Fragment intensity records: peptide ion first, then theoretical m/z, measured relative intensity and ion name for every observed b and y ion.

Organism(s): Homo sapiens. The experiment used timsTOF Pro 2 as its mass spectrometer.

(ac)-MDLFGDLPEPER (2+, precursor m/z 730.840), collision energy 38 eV
289.085(223) "b2" / 401.214(195) "y3" / 402.169(246) "b3" / 530.257(145) "y4" / 549.238(31) "b4" / 606.259(148) "b5" / 627.310(1000) "y5" / 721.286(95) "b6" / 740.394(391) "y6" / 855.421(185) "y7" /
912.442(713) "y8" / 1059.510(272) "y9" / 1172.595(99) "y10"

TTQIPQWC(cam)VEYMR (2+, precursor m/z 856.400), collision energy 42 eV
306.159(268) "y2" / 331.161(518) "b3" / 444.245(593) "b4" / 469.223(268) "y3" / 541.298(278) "b5" / 598.265(369) "y4" / 669.357(252) "b6" / 697.334(88) "y5" / 855.436(230) "b7" / 857.364(183) "y6" /
1015.467(221) "b8" / 1043.444(297) "y7" / 1114.535(136) "b9" / 1171.502(227) "y8" / 1268.555(1000) "y9" / 1381.639(76) "y10"

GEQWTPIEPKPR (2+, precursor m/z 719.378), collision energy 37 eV
602.257(737) "b5" / 626.362(1000) "y5" / 739.446(526) "y6" / 836.499(675) "y7" / 937.547(438) "y8"

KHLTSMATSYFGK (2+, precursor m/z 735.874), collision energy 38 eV
266.161(384) "b2" / 351.203(1000) "y3" / 379.245(715) "b3" / 514.266(692) "y4" / 567.325(674) "b5" / 601.298(314) "y5" / 698.365(535) "b6" / 702.346(523) "y6" / 769.403(378) "b7" / 773.383(273) "y7" /
870.450(483) "b8" / 904.423(58) "y8" / 957.482(331) "b9" / 991.455(628) "y9" / 1092.503(552) "y10" / 1205.587(442) "y11" / 1267.614(552) "b11" / 1324.635(477) "b12"